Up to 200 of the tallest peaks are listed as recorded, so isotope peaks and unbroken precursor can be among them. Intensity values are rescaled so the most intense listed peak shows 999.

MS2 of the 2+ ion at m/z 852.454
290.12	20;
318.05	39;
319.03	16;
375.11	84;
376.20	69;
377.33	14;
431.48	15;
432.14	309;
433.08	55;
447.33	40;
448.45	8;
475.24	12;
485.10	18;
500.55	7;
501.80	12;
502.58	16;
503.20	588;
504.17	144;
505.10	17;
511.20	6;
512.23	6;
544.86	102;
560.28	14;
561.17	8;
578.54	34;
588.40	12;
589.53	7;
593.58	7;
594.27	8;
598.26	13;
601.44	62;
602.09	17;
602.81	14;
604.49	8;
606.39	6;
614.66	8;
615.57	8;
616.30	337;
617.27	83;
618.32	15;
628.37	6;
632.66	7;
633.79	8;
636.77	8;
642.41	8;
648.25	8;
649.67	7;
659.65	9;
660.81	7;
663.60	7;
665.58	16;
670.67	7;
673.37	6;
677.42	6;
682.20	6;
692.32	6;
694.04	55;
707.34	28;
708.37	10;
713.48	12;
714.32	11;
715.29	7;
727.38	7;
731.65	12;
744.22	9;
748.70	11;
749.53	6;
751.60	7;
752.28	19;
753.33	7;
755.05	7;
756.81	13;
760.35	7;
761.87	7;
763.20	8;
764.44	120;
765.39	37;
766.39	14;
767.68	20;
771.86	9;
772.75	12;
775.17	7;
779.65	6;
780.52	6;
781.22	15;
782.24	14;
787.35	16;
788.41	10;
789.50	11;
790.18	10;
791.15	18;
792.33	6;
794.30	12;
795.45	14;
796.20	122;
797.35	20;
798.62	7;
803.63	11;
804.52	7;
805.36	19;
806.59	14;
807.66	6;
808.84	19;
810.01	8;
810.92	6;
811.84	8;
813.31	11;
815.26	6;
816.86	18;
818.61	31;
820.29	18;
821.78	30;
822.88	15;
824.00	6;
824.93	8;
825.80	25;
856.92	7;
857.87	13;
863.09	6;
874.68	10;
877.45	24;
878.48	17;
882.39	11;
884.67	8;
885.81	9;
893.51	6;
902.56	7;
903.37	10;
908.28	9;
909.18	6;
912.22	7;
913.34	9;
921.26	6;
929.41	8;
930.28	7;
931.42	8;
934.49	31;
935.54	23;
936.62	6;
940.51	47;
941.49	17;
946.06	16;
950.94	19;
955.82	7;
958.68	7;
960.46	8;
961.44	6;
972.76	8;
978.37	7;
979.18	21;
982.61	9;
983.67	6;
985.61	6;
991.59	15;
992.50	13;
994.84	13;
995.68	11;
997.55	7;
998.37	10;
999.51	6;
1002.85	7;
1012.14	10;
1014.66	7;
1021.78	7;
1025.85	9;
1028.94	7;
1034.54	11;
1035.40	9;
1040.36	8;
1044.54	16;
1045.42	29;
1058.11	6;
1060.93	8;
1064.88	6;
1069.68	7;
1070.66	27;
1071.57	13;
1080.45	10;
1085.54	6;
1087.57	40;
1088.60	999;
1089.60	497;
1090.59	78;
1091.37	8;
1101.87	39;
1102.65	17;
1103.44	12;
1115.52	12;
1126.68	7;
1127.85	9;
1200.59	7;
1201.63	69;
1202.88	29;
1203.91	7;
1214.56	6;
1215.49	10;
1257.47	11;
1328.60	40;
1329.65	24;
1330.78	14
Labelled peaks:
mz,ion
318.05,b3
375.11,b4
432.14,b5
433.08,b5+i
447.33,y2
448.45,y2+i
503.20,b6
504.17,b6+i
544.86,y9^2
601.44,y10^2
616.30,b7
617.27,b7+i
694.04,y13^2
707.34,y4
708.37,y4+i
764.44,y5
765.39,y5+i
796.20,y15^2
877.45,y6
878.48,y6+i
934.49,y7
935.54,y7+i
940.51,b11
941.49,b11+i
1070.66,y9-H2O
1071.57,y9-H2O+i
1088.60,y9
1089.60,y9+i
1201.63,y10
1328.60,b15
Putative peptide: (ac)-AGFGGALPGGIGEMAK(tmt)
How sure: confident
Mods: acetylation on the N-terminus and a TMT 6/10/11-plex tag on K16; Formula: C73[13C]4H123N18[15N]O22S; Theoretical neutral mass: 1702.8915 Da; Matched intensity: 67%; Backbone bonds with an ion: 12 of 15; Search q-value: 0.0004; Neutral mass: 1702.893 Da; Residues the ladder does not order: G2-F3, P8-G9, E13-M14

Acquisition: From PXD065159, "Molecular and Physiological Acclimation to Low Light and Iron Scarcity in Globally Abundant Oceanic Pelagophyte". The sample material stems from Pelagomonas calceolata. The study examines how the marine pelagophyte Pelagomonas calceolata acclimates to combined iron and light limitation. Cultures grown at high or low light and iron replete, deplete, or iron-resupplied were sampled at day and night for TMT-labelled proteomics, pooled into five TMT 10-plex sets with internal reference channels and fractionated by high-pH chromatography. Cell pellets lysed, proteins reduced, alkylated, trypsin digested, C18 desalted, TMT10plex labelled with pooled reference channels, five sets fractionated by high-pH C18 and analysed on an LTQ Orbitrap Velos. Conditions of this sample: strain: CCMP1756; material: cells; medium: Aquil synthetic seawater; mixed conditions: iron replete, deplete and resupply at high and low light, day and night, plus pooled reference; fraction: 9. For digestion, trypsin was used. Mass spectrometer: LTQ Orbitrap Velos. Fragmentation method: CID. Fragment tolerance: 0.5 m/z.